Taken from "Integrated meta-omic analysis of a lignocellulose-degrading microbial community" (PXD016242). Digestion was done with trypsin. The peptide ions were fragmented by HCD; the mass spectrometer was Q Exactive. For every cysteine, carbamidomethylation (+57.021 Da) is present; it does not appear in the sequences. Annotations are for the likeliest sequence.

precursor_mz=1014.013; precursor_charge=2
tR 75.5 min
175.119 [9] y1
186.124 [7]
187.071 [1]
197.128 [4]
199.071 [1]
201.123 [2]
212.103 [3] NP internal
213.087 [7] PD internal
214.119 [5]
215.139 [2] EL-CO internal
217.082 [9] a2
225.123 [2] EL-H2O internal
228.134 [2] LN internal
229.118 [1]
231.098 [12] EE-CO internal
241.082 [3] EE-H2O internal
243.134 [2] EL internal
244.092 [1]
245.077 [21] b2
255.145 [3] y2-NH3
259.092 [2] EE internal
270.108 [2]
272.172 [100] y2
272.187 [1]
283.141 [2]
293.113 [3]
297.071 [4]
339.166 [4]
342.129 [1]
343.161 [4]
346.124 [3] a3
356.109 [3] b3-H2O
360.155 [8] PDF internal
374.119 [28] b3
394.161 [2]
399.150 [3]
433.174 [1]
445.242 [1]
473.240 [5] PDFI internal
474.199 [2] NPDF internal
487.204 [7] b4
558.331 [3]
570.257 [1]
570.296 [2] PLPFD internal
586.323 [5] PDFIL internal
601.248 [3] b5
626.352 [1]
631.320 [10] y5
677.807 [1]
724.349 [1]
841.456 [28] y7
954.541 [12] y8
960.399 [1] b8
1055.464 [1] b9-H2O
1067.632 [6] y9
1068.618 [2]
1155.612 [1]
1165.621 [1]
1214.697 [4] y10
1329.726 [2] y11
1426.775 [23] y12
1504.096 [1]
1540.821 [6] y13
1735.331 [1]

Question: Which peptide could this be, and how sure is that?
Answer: DEELNPDFILPLPFDPR (prob. 0.99)

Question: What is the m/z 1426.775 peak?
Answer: The peak at m/z 1426.775 is y12: the last 12 residues (PDFILPLPFDPR), charge 1+.

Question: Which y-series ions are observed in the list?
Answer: y1, y2, y5, y7, y8, y9, y10, y11, y12 and y13.

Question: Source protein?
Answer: Malic protein NAD-binding protein (Cthe_0344, A3DCA3, Acetivibrio thermocellus), residues 353 to 369.